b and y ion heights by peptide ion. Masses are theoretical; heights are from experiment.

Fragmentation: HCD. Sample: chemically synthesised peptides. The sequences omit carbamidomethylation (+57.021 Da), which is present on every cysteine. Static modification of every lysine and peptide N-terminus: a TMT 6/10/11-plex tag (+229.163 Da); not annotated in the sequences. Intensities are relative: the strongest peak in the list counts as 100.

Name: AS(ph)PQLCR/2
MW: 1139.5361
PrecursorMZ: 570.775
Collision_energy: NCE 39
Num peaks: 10
175.119 48 y1
301.207 29 b1
335.150 14 y2
448.234 11 y3
468.206 16 b2
576.292 2 y4
673.345 100 y5
693.317 12 b4
806.401 3 b5
966.432 1 b6

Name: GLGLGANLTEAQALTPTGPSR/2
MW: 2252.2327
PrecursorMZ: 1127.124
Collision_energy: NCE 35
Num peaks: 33
175.119 30 y1
287.192 63 b1
359.204 15 y3
400.276 66 b2
416.225 27 y4
457.297 100 b3
517.273 6 y5
570.381 76 b4
614.326 98 y6
627.403 61 b5
698.440 50 b6
715.373 43 y7
812.483 77 b7
828.457 24 y8
899.495 34 y9
925.567 46 b8
1026.615 35 b9
1098.590 73 y11
1155.657 43 b10
1226.694 34 b11
1227.633 48 y12
1328.680 58 y13
1354.753 39 b12
1425.790 36 b13
1441.765 37 y14
1538.874 44 b14
1555.807 47 y15
1626.845 28 y16
1639.922 41 b15
1683.866 80 y17
1796.950 19 y18
1853.972 44 y19
1967.056 14 y20

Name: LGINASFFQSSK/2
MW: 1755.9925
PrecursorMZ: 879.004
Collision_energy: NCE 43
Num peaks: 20
343.254 55 b1
376.276 35 y1
400.276 100 b2
463.308 28 y2
513.360 33 b3
550.340 34 y3
627.403 47 b4
678.398 16 y4
698.440 20 b5
785.472 27 b6
825.467 15 y5
932.540 11 b7
972.535 6 y6
1059.567 7 y7
1079.609 6 b8
1130.604 4 y8
1207.667 4 b9
1244.647 4 y9
1294.699 1 b10
1414.753 3 y11

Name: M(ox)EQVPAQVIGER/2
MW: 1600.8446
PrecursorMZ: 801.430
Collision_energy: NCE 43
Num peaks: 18
175.119 100 y1
304.162 8 y2
351.201 10 y6²⁺
361.183 25 y3
377.206 8 b1
474.267 21 y4
506.248 8 b2
573.336 11 y5
634.307 18 b3
701.394 7 y6
733.375 20 b4
772.431 8 y7
869.484 79 y8
901.465 4 b6
968.552 15 y9
1029.524 1 b7
1096.611 14 y10
1225.654 14 y11

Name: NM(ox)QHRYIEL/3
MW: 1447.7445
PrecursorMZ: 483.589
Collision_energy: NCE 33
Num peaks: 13
132.102 69 y1
261.145 5 y2
344.213 17 b1
378.687 3 b4²⁺
415.730 5 y6²⁺
456.737 60 b5²⁺
491.249 9 b2
538.269 81 b6²⁺
594.811 65 b7²⁺
619.307 13 b3
659.332 100 b8²⁺
693.393 20 y5
830.452 13 y6